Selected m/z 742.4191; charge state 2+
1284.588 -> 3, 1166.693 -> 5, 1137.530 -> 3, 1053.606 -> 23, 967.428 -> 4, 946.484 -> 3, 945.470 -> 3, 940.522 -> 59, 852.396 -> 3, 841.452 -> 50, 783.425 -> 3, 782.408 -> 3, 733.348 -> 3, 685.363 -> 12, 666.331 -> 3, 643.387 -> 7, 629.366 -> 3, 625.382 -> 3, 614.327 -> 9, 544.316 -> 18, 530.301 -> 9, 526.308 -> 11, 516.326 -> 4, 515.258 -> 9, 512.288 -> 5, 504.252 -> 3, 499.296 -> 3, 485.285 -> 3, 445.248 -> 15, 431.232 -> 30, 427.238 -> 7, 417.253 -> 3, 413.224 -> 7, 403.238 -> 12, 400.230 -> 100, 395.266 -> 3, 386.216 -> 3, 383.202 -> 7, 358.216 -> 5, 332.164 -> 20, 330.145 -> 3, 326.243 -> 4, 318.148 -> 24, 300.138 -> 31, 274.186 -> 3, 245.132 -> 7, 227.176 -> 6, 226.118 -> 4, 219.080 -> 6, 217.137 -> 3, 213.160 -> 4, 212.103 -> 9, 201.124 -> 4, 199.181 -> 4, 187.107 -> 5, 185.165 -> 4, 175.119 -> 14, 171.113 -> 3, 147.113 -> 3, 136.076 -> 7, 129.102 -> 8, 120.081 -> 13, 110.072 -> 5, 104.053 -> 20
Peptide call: VSMLIVVGAVDPQR
ID confidence: near certain
Modified residues: none
Precursor mass error: +0.5 ppm
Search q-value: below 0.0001
Neutral mass: 1482.824 Da
Residues whose order the peaks leave open: V1-S2, V7-G8, P12-Q13
Annotated peaks:
* 175.119 = y1
* 400.230 = y3
* 515.258 = y4
* 614.327 = y5
* 685.363 = y6
* 841.452 = y8
* 940.522 = y9
* 1053.606 = y10
* 1166.693 = y11
* 187.107 = b2
* 318.148 = b3
* 431.232 = b4
* 544.316 = b5
* 643.387 = b6
* 383.202 = y3-17
* 300.138 = b3-18
* 413.224 = b4-18
* 526.308 = b5-18
* 403.238 = a4
* 171.113 = AV internal
* 185.165 = IV-28 internal
* 199.181 = LI-28 internal
* 213.160 = IV internal
* 217.137 = ML-28 internal
* 219.080 = SM internal
* 226.118 = PQ internal
* 227.176 = LI internal
* 245.132 = ML internal
* 326.243 = LIV internal
* 332.164 = SML internal
* 358.216 = MLI internal
* 445.248 = SMLI internal
* 104.053 = imm. M

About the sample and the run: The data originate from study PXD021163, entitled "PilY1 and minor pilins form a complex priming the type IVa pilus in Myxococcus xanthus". Source organism: Myxococcus xanthus DK 1622. The sample: strain: DK1622 derivative. Digestion protease: trypsin. Source instrument: Q Exactive.